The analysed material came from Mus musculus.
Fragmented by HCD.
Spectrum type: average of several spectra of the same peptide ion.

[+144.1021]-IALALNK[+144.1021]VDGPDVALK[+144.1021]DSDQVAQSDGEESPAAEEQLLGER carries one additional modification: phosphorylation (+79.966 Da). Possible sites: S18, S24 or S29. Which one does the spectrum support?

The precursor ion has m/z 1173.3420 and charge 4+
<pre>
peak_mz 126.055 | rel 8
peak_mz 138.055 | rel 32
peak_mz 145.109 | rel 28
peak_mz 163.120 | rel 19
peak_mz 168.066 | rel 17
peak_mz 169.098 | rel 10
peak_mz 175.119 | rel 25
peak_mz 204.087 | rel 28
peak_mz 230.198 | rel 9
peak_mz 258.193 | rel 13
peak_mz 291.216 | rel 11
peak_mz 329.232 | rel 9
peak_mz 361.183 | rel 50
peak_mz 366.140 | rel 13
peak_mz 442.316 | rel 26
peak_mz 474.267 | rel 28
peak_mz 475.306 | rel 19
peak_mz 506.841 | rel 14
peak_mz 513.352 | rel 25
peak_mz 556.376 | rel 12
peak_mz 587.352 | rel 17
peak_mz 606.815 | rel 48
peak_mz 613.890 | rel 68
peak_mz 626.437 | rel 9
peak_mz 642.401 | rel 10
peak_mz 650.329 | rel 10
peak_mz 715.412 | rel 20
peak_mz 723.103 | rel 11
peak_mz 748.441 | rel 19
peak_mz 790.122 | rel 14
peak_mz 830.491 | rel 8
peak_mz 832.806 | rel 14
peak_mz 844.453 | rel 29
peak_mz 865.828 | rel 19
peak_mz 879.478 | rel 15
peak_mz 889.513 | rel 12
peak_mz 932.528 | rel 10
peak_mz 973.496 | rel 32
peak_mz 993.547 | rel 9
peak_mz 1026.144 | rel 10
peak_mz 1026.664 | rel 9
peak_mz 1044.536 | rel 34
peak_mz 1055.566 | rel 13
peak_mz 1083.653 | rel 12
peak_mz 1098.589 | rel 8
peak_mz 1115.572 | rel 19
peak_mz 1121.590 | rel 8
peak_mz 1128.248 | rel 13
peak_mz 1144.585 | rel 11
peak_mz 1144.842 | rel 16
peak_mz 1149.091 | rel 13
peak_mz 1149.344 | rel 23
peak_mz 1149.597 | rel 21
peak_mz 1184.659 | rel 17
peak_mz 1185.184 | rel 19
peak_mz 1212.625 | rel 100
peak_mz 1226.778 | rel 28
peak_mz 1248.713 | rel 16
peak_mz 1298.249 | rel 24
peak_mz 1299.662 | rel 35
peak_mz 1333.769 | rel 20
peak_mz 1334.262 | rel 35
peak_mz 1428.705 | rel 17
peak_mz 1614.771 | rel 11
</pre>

For y12 at 1299.662, y13 at 1428.705 and y15 at 1614.771, S24 gives a match and placement on S29 gives none. What is seen for b21+++ at 865.828, b21++ at 1298.249 and b22++ at 1333.769 fits S24 and does not fit S18. Site: S24. Peptide: [+144.1021]-IALALNK[+144.1021]VDGPDVALK[+144.1021]DSDQVAQS[+79.9663]DGEESPAAEEQLLGER.

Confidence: secure
Peaks accounted for: y1 175.119, y3 361.183, y4 474.267, y5 587.352, y6 715.412, y7 844.453, y8 973.496, y9 1044.536, y10 1115.572, y11 1212.625, y11++ 606.815, y12 1299.662, y12++ 650.329, y13 1428.705, y15 1614.771, b1 258.193, b2 329.232, b3 442.316, b4 513.352, b5 626.437, b7++ 506.841, b8++ 556.376, b9 1226.778, b9++ 613.890, b10++ 642.401, b12++ 748.441, b16++ 1026.144, b17++ 1083.653, b19+++ 790.122, b20++ 1248.713, b20+++ 832.806, b21++ 1298.249, b21+++ 865.828, b22++ 1333.769, b22+++ 889.513, a1 230.198, internal-PA 169.098, intact tag 145.109, b22++ iso1 1334.262